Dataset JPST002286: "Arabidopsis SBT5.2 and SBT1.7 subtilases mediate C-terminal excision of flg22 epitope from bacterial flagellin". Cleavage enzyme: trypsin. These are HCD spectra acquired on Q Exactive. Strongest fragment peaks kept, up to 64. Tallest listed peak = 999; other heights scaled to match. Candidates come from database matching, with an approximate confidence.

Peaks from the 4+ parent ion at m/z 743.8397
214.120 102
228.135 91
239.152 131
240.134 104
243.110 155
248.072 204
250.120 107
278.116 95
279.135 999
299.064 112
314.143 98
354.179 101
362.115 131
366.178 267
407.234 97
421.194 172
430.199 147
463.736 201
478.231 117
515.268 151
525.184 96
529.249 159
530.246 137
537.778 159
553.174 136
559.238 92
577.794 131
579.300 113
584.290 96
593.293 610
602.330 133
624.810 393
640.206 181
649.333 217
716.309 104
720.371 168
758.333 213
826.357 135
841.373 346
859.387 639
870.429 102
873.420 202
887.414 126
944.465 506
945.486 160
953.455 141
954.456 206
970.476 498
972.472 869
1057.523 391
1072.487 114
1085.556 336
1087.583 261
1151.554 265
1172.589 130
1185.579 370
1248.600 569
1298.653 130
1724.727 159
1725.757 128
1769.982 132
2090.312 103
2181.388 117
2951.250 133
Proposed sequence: VRC(cam)NNGGTIISC(cam)NYDPPGNYANQKPY (90%)
Modified residues: carbamidomethylation on C3 and carbamidomethylation on C12
Monoisotopic mass: 2971.3341 Da
Precursor mass error: -1.5 ppm
Bonds covered: 12 of 25
From protein: Pathogenesis-related protein 1 (PRB1, Q9ZNS4)
Protein positions: 136-161
Order not shown by the fragments: V1-N4, N5-G7, C12-D15, P17-Y20, N22-Q23, P25-Y26
Assignments: 239.152: b2-NH3+; 243.110: internal-NQ; 248.072: internal-SC(cam); 250.120: internal-NY-CO; 278.116: internal-NY; 279.135: y2+; 314.143: b5-NH3++; 362.115: internal-SC(cam)N; 366.178: internal-PPGN; 407.234: y3+; 421.194: b8-H2O++; 430.199: b8++; 478.231: b9-NH3++; 530.246: b4+; 553.174: internal-C(cam)NYD; 577.794: b11-H2O++; 624.810: y11++; 649.333: y5+; 720.371: y6+; 758.333: b7+; 841.373: b8-H2O+; 859.387: b8+; 954.456: b9-H2O+; 972.472: b9+; 1085.556: b10+; 1151.554: y10+; 1172.589: b11+; 1248.600: y11+